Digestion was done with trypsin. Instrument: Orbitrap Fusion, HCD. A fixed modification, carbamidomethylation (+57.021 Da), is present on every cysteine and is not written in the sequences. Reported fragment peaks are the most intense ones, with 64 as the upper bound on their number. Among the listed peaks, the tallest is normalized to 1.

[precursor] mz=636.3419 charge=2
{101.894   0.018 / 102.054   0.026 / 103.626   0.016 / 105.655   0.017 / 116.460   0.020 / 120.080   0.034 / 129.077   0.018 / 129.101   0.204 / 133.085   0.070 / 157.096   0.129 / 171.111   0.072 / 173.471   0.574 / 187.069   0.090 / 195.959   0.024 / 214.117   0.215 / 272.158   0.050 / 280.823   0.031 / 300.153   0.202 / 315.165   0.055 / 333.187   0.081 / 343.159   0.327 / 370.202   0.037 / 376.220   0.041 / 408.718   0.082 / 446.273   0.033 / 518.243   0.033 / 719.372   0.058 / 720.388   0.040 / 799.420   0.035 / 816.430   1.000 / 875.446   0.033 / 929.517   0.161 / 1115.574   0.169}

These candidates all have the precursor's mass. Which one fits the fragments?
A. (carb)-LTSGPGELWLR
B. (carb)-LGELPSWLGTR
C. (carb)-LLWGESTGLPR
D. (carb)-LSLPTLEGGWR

Chosen: B ((carb)-LGELPSWLGTR). Number of matched b and y ions: 2 for A, 10 for B, 4 for C and 2 for D.

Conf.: 0.85
Fragment annotation:
y7	816.43
b3	343.16
b2	214.12
a1	129.10
int(GEL)	300.15
y10	1115.57
y8	929.52
b1	157.10
int(GE)	187.07
y7^2	408.72
y3	333.19
int(LG)	171.11
y6	719.37
a3	315.17
int(LGT)	272.16
y4	446.27
immonium E	102.05